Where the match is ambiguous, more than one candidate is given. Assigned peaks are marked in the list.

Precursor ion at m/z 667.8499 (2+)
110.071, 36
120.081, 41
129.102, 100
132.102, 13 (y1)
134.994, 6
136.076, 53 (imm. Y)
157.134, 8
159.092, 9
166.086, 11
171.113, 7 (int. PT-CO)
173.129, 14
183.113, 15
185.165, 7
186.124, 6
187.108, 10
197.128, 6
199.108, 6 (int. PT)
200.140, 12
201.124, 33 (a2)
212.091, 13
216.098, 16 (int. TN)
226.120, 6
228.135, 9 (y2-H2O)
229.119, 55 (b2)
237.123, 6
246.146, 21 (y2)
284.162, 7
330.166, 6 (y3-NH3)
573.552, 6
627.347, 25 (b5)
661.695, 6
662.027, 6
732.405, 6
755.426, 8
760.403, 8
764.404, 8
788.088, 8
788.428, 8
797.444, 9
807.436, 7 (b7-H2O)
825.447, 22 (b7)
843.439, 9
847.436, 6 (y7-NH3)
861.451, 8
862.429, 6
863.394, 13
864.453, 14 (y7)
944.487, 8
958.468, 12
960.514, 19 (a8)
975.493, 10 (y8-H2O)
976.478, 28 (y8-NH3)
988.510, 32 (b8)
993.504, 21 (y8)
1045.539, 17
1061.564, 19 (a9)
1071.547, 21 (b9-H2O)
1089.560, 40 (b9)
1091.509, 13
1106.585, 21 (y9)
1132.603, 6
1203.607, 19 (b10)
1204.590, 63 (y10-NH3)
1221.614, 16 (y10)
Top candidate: LDIERPTYTNL 99%
PTMs: none; Calculated monoisotopic mass: 1333.6878 Da; Precursor error: -1.9 ppm; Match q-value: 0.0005; Neutral mass: 1333.685 Da

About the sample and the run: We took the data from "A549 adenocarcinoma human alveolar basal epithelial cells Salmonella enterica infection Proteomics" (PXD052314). The study's record names Escherichia coli and Homo sapiens. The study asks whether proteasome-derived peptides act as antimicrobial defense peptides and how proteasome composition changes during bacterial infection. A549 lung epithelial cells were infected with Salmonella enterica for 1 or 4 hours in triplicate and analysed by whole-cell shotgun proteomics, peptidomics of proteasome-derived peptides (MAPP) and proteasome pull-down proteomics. Digestion enzyme: none used. Fragmentation: HCD; instrument: Orbitrap Exploris 480.